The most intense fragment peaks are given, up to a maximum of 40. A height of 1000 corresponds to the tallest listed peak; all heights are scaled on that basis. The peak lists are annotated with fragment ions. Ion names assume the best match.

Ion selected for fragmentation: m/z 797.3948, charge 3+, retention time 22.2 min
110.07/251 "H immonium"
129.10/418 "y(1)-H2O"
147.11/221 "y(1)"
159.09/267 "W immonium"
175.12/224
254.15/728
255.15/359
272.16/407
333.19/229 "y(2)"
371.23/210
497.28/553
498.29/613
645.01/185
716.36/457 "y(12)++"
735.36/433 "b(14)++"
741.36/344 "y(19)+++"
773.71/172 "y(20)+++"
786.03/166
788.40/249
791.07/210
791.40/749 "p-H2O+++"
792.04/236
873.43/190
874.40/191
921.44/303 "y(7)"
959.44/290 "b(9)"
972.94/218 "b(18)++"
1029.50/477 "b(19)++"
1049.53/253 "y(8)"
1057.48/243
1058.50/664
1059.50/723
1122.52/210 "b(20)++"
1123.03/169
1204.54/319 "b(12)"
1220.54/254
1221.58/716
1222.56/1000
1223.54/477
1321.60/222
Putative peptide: APFISRGDDSGTHKMEQSLWK, probability 90%
Cleavages seen: 9 of 20 | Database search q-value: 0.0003 | Observed mass: 2389.163 Da | Residues the ladder does not order: F3-D9, S10-T12, M15-S18

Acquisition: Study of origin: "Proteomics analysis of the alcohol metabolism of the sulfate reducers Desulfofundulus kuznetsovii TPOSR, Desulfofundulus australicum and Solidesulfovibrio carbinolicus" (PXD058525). Protease: trypsin. Measured on Orbitrap Exploris 480 (HCD).